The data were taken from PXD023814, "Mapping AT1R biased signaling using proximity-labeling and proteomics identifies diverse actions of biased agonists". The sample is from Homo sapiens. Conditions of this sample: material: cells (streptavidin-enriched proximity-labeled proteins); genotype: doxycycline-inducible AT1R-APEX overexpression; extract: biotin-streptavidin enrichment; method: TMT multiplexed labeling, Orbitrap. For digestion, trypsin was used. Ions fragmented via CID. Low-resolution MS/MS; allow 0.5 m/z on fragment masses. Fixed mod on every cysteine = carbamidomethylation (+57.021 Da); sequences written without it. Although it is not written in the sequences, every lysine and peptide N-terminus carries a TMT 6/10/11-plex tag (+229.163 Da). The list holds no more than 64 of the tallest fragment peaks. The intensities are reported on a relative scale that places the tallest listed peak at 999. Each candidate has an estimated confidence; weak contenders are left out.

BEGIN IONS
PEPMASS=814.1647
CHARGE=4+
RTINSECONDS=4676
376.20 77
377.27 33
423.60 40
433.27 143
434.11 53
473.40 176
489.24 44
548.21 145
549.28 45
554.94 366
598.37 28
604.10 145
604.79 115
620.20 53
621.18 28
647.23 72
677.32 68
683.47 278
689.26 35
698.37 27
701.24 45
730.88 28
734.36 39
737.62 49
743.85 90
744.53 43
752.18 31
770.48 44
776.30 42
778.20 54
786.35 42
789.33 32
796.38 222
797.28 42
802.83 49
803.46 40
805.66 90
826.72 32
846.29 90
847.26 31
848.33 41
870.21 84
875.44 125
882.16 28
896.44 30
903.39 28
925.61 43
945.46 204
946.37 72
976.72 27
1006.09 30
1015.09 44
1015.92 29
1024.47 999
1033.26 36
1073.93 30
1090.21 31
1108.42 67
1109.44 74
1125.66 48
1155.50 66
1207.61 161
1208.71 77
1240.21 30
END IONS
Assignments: 1024.47: y16^2+ | 554.94: b7^2+ | 945.46: b6 | 473.40: b6^2+ or b2 | 1207.61: b8 | 548.21: y3 | 433.27: y2 | 875.44: y13^2+ | 846.29: b5 | 1208.71: b8 isotope | 376.20: y1 | 647.23: y4 | 946.37: b6 isotope | 1108.42: b7 | 620.20: b3 | 434.11: y2 isotope | 776.30: y5 | 847.26: b5 isotope | 621.18: b3 isotope
Sequences that fit:
1) DQFPEVYVPTVFENYVADIEVDGK, carrying a sodium ion in place of a proton (+21.982 Da) at an undetermined site	90%
Protein: Transforming protein RhoA (RHOA, P61586)
Location: 28-51